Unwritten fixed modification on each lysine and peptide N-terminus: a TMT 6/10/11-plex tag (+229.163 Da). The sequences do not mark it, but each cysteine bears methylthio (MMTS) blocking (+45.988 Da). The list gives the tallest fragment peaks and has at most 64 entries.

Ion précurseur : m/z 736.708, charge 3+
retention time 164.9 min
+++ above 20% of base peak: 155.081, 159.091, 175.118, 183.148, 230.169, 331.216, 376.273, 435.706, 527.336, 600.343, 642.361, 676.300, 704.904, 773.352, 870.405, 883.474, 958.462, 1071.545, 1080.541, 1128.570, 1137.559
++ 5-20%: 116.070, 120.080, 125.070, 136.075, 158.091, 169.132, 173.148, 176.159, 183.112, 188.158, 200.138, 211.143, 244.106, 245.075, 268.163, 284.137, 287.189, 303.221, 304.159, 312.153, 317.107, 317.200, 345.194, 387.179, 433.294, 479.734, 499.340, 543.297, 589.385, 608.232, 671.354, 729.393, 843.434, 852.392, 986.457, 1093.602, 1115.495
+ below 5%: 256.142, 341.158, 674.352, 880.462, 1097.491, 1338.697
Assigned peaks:
- y1, 175.118
- y2, 304.159
- y5, 676.300
- y6, 773.352
- y6++, 387.179
- y7, 870.405
- y7++, 435.706
- y9, 1080.541
- y10, 1137.559
- b1, 331.216
- b3, 527.336
- b4, 642.361
- b5, 729.393
- b6, 843.434
- b7, 958.462
- b8, 1071.545
- b9, 1128.570
- b11, 1338.697
- y1-NH3, 158.091
- y7-H2O, 852.392
- a1, 303.221
- a3, 499.340
- internal GP, 155.081
- internal PL-CO, 183.148
- internal PL, 211.143
- internal GW, 244.106
- internal LGP, 268.163
- internal PVD, 312.153
- internal DSN, 317.107
- internal PGW, 341.158
- immonium W, 159.091
- intact tag, 230.169
Proposed peptides: {"TPVDSNDLGPLPPGWEER": "high"}
Chemical formula: C95[13C]4H151N24[15N]O32
Calculated mass: 2207.1062 Da
Backbone bonds with an ion: 13 of 17
Observed mass: 2207.102 Da
Order not fixed by the main ion series: P2-V3, P10-L11, G14-E16

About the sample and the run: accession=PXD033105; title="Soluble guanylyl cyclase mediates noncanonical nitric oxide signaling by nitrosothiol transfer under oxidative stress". Species in the dataset: Mus musculus and Rattus norvegicus. For digestion, trypsin was used. The peptides were measured on Q Exactive HF.